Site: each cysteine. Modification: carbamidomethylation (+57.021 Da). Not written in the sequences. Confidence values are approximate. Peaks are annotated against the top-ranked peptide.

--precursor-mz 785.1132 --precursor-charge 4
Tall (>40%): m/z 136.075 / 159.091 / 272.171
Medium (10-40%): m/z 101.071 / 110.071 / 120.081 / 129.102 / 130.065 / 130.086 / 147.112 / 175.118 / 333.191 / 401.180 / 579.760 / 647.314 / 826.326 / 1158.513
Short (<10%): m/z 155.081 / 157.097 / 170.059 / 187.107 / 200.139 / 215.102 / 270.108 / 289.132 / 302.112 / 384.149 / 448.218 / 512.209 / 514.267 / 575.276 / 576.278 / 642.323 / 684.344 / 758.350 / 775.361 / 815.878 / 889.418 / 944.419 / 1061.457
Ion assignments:
- 147.11: y1 +K
- 333.19: y2 +W
- 448.22: y3 +D
- 576.28: y4 +Q
- 647.31: y5 +A
- 889.42: y7 +NQ
- 1061.46: y9 +GD
- 1158.51: y10 +P
- 579.76: y10++
- 215.10: b2 +VD
- 401.18: b3 +W
- 514.27: b4 +L
- 642.32: b5 +Q
- 815.88: b14++
- 129.10: y1-H2O
- 130.09: y1-NH3
- 758.35: y6-NH3
- 187.11: a2
- 155.08: internal PG
- 157.10: internal GV
- 270.11: internal PGD
- 289.13: internal CK
- 302.11: internal DW
- 384.15: internal PGDN
- 512.21: internal PGDNQ
- 101.07: imm(Q)
- 136.08: imm(Y)
- 159.09: imm(W)
First choice: VDWLQSQN(+0.98)GVCKVDVYSPGDNQAQDWK (probable) or VDWLQSQ(+0.98)NGVCKVDVYSPGDNQAQDWK (outside chance)
PTMs: deamidation on N8
Calculated mass: 3136.4196 Da
Cleavages seen: 13 of 26
Protein: A-kinase anchor protein 3 (AKAP3, O75969)
Position in protein: 5-31
Order taken from the database: V1-D2, S6-D14, V15-S17, G19-D20, N21-Q22

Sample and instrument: The sample material stems from Homo sapiens. Sample details: material: ejaculated spermatozoa. The peptides come from proteins digested with trypsin. Fragmentation mode: HCD.